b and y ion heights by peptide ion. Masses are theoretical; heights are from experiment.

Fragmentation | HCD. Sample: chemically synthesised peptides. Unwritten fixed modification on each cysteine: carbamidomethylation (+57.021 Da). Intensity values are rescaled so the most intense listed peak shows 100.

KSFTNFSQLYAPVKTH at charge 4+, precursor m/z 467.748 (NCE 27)
129.066 <2> y_2²⁺
156.077 <41> y_1
216.134 <3> b_2
257.124 <12> y_2
289.650 <1> b_5²⁺
291.174 <59> y_5²⁺
310.180 <3> y_8³⁺
326.692 <26> y_6²⁺
352.866 <3> y_9³⁺
363.203 <8> b_3
381.877 <9> y_10³⁺
385.219 <15> y_3
406.701 <11> b_7²⁺
408.224 <31> y_7²⁺
430.900 <4> y_11³⁺
464.250 <16> b_4
464.766 <69> y_8²⁺
484.288 <5> y_4
528.795 <49> y_9²⁺
572.311 <63> y_10²⁺
578.293 <67> b_5
581.341 <100> y_5
645.846 <10> y_11²⁺
652.378 <51> y_6
725.362 <41> b_6
812.394 <9> b_7
815.441 <34> y_7
928.525 <10> y_8
940.452 <7> b_8

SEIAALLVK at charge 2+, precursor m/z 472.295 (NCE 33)
147.113 <19> y_1
217.082 <100> b_2
246.181 <22> y_2
330.166 <9> b_3
359.265 <20> y_3
364.257 <2> y_7²⁺
401.203 <2> b_4
472.240 <2> b_5
472.349 <16> y_4
543.386 <32> y_5
614.424 <87> y_6
727.508 <68> y_7
856.550 <2> y_8

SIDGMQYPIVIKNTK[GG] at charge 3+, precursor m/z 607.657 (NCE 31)
201.123 <46> b_2
261.156 <17> y_1
316.150 <11> b_3
359.216 <3> y_5²⁺
362.203 <11> y_2
373.172 <6> b_4
476.246 <12> y_3
504.212 <3> b_5
513.819 <25> y_8²⁺
595.351 <9> y_9²⁺
604.341 <37> y_4
632.271 <9> b_6
717.425 <44> y_5
795.334 <13> b_7
810.924 <4> y_13²⁺
816.494 <49> y_6
892.387 <3> b_8
929.578 <16> y_7
1026.631 <100> y_8
1189.694 <15> y_9

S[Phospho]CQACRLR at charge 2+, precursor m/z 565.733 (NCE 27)
175.119 <13> y_1
288.203 <3> y_2
302.671 <1> y_4²⁺
338.190 <4> y_5²⁺
402.219 <12> y_6²⁺
444.304 <2> y_3
456.095 <2> b_3
482.234 <100> y_7²⁺
604.335 <2> y_4
675.372 <2> y_5
843.264 <1> b_6
956.348 <3> b_7

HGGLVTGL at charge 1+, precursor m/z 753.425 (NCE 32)
195.088 <39> b_2
252.109 <33> b_3
290.171 <8> y_3
365.193 <100> b_4
389.239 <4> y_4
464.262 <89> b_5
565.309 <23> b_6
622.331 <9> b_7

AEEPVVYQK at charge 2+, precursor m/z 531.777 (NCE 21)
147.113 <5> y_1
201.087 <78> b_2
275.171 <4> y_2
318.689 <1> y_5²⁺
330.130 <44> b_3
367.216 <18> y_6²⁺
427.182 <1> b_4
431.737 <17> y_7²⁺
438.235 <19> y_3
496.258 <3> y_8²⁺
526.251 <3> b_5
537.303 <11> y_4
625.319 <6> b_6
636.372 <4> y_5
733.424 <100> y_6
788.383 <2> b_7
862.467 <41> y_7
916.441 <2> b_8

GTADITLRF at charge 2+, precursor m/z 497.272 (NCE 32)
159.076 <30> b_2
166.086 <23> y_1
230.114 <2> b_3
322.187 <9> y_2
325.205 <3> y_5²⁺
345.140 <17> b_4
414.732 <2> b_8²⁺
418.237 <2> y_7²⁺
435.271 <19> y_3
458.225 <4> b_5
536.319 <100> y_4
649.403 <66> y_5
764.430 <81> y_6
828.457 <5> b_8
835.467 <78> y_7

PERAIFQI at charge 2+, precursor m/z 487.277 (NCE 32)
132.102 <31> y_1
227.103 <3> b_2
227.624 <3> b_4²⁺
260.160 <7> y_2
284.166 <21> b_5²⁺
357.700 <21> b_6²⁺
383.204 <9> b_3
407.229 <2> y_3
421.730 <23> b_7²⁺
454.241 <18> b_4
567.325 <88> b_5
714.393 <100> b_6
747.451 <5> y_6
842.452 <44> b_7
876.494 <8> y_7

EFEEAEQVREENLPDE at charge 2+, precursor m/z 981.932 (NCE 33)
148.060 <2> y_1
263.087 <19> y_2
277.118 <10> b_2
360.140 <100> y_3
406.161 <6> b_3
473.224 <6> y_4
535.203 <2> b_4
606.241 <2> b_5
735.283 <1> b_6
1001.453 <7> y_8
1100.522 <5> y_9
1118.511 <2> b_9
1228.580 <3> y_10
1247.554 <1> b_10
1357.623 <4> y_11
1376.596 <3> b_11
1428.660 <4> y_12
1490.639 <9> b_12
1557.703 <6> y_13
1603.724 <9> b_13

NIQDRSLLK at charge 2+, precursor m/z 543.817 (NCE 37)
147.113 <53> y_1
228.134 <16> b_2
260.197 <21> y_2
356.193 <3> b_3
357.680 <3> b_6²⁺
373.281 <2> y_3
430.253 <8> y_7²⁺
460.313 <3> y_4
486.795 <13> y_8²⁺
616.414 <19> y_5
627.321 <8> b_5
714.353 <28> b_6
827.437 <46> b_7
859.500 <100> y_7
940.521 <26> b_8
972.584 <5> y_8